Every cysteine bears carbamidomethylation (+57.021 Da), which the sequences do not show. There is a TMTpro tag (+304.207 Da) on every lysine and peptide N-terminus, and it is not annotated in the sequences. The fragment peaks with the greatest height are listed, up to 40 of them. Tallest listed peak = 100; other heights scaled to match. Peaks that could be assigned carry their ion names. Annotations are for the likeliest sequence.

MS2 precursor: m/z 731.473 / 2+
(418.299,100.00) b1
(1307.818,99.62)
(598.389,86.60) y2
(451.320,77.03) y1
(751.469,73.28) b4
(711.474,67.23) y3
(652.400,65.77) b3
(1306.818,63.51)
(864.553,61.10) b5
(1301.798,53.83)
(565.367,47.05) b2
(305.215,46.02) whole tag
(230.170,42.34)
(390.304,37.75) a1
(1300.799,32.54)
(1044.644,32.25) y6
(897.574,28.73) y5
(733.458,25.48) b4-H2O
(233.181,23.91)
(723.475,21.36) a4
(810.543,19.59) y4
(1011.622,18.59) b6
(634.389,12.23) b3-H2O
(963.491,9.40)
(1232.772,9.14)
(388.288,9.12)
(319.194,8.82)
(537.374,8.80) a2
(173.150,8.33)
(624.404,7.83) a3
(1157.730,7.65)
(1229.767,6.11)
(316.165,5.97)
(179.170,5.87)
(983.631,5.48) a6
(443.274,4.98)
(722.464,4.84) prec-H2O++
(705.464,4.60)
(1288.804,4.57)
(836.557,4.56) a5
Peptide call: LFSVIFK
Chance of being right: 99%
Mods: only the fixed ones
Chemical formula: C60[13C]14H118N10[15N]4O15
Calculated mass: 1460.9252 Da
Backbone bonds with an ion: 6 of 6
Protein match: 4'-phosphopantetheine phosphatase (PANK4, Q9NVE7)
Location: 761-767
Observed mass: 1460.931 Da
Order taken from the database: none

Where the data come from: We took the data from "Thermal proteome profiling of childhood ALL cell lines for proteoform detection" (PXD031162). organism=Homo sapiens. Experimental condition: material: cells; health: childhood B cell precursor acute lymphoblastic leukemia; extract: soluble protein after heat treatment; fraction: 56. Peptides were generated by digestion with trypsin. Spectra were recorded on Q Exactive HF using HCD fragmentation.